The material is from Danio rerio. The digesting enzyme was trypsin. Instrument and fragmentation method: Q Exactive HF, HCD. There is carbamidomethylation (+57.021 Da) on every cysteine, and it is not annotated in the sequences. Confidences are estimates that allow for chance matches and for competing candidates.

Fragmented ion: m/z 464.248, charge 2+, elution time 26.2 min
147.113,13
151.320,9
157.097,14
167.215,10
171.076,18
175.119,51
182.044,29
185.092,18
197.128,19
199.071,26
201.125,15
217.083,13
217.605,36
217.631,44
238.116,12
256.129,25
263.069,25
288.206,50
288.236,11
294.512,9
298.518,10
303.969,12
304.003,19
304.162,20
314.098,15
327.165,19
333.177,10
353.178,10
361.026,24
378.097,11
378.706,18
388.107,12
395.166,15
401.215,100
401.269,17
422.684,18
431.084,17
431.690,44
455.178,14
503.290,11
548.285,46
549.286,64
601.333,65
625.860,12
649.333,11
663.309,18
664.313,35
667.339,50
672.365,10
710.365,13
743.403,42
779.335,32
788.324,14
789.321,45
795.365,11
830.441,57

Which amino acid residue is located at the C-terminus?
Arginine [R].

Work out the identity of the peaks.
y5 601.333, y8 830.441, y1 175.119, y2 288.206, y7 743.403, b3 256.129, b4 327.165, b2 185.092, a2 157.097, b3-H2O 238.116, y6 672.365

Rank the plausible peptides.
PSAAPTDLR
Confidence in the match: 99%